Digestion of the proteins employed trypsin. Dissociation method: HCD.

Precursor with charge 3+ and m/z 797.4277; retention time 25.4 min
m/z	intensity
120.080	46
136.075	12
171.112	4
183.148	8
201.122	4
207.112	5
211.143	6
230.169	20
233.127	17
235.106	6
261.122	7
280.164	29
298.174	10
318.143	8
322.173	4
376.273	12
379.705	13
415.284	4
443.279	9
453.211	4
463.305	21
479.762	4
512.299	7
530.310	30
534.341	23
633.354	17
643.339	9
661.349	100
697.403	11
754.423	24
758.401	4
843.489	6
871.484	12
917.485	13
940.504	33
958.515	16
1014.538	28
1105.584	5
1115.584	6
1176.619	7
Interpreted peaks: 376.27 is y1+; 463.31 is y2+; 534.34 is y3+; 697.40 is y4+; 754.42 is y5+; 917.49 is y6+; 1014.54 is y7+; 1115.58 is y8+; 443.28 is b3+; 530.31 is b4+; 661.35 is b5+; 758.40 is b6+; 871.48 is b7+; 958.52 is b8+; 1105.58 is b9+; 1176.62 is b10+; 512.30 is b4-H2O+; 643.34 is b5-H2O+; 940.50 is b8-H2O+; 415.28 is a3+; 633.35 is a5+; 843.49 is a7+; 171.11 is int(AV); 183.15 is int(PL-CO); 201.12 is int(LS); 207.11 is int(SF-CO); 211.14 is int(PL); 233.13 is int(PY-CO); 235.11 is int(SF); 261.12 is int(PY); 280.16 is int(PLS-H2O); 298.17 is int(PLS); 318.14 is int(VSM); 120.08 is imm F; 136.08 is imm Y; 230.17 is whole tag
Peptide: [TMT6plex]-GGVSMPLSFAVTPYGYASK[TMT6plex], probability 99%
Modified residues: a TMT 6/10/11-plex tag on the N-terminus and a TMT 6/10/11-plex tag on K19
Formula: C105[13C]8H174N22[15N]2O30S
Calculated monoisotopic mass: 2389.2757 Da
Bonds covered: 16 of 18
Neutral mass: 2389.261 Da
Residues the ladder does not order: G1-V3